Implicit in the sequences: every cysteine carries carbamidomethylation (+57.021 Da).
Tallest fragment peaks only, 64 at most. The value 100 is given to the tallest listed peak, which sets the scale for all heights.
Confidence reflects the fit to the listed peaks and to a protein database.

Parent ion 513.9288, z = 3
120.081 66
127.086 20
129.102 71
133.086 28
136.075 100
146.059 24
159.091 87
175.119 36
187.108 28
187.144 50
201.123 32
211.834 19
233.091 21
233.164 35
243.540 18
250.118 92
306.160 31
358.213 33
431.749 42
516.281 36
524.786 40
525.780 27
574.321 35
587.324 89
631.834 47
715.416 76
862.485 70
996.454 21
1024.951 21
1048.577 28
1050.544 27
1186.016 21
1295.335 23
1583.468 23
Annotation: 175.119 = y(1) +R, 516.281 = y(4) +NNL, 587.324 = y(5) +A, 715.416 = y(6) +K, 358.213 = y(6)^2, 862.485 = y(7) +F, 431.749 = y(7)^2, 1048.577 = y(8) +W, 524.786 = y(8)^2, 574.321 = y(9)^2 +V, 631.834 = y(10)^2 +D, 250.118 = a(2), 120.081 = imm(F), 136.075 = imm(Y), 159.091 = imm(W)
Assignment: NYDVWFKANNLR [0.99]
Modifications: none; Elemental formula: C71H102N20O19; Calculated mass: 1538.7630 Da; Error: +1.0 ppm; Backbone bonds with an ion: 8 of 11; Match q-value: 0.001; Protein: VWFD domain-containing protein (CAUS1442_LOCUS2812, A0A7R9WQ56); Observed mass: 1538.765 Da; Order taken from the database: N1-Y2, N9-L11

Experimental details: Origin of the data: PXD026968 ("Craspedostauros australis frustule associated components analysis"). Sample from Craspedostauros australis. Sample conditions: material: frustule (cell wall) extract. The peptides result from digestion with trypsin. These spectra were measured on Q Exactive HF.